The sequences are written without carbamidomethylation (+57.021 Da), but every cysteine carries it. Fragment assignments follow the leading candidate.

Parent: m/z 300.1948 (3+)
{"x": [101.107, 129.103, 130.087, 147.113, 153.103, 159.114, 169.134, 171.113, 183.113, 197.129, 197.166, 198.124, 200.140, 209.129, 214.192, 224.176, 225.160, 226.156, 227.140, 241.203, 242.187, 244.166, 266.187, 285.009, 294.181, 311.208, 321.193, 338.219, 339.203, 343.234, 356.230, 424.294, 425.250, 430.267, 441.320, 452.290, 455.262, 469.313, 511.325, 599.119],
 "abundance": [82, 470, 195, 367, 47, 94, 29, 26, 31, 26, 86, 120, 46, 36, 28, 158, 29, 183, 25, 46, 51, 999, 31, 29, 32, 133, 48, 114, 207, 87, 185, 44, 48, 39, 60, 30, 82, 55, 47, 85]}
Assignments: 147.113 = y1 +K | 244.166 = y2 +P | 343.234 = y3 +V | 430.267 = y4 +S | 242.187 = b2 +KL | 356.230 = b3 +N | 469.313 = b4 +L | 129.103 = y1-H2O | 130.087 = y1-NH3 | 227.140 = y2-NH3 | 224.176 = b2-H2O | 225.160 = b2-NH3 | 338.219 = b3-H2O | 339.203 = b3-NH3 | 452.290 = b4-NH3 | 226.156 = b4-H2O^2+ | 101.107 = a1 | 214.192 = a2 | 441.320 = a4 | 169.134 = int. VP-CO | 197.129 = int. VP
First choice: KLNLSVPK
ID confidence: 90%
Modifications: none | Monoisotopic mass: 897.5648 Da | Precursor mass error: -2.4 ppm | Explained intensity: 75% | Order not shown by the fragments: K1-L2

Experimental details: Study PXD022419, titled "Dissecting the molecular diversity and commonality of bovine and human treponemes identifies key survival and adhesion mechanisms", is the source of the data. Conditions of this sample: material: cell pellet. Digestion: trypsin. The instrument was Q Exactive.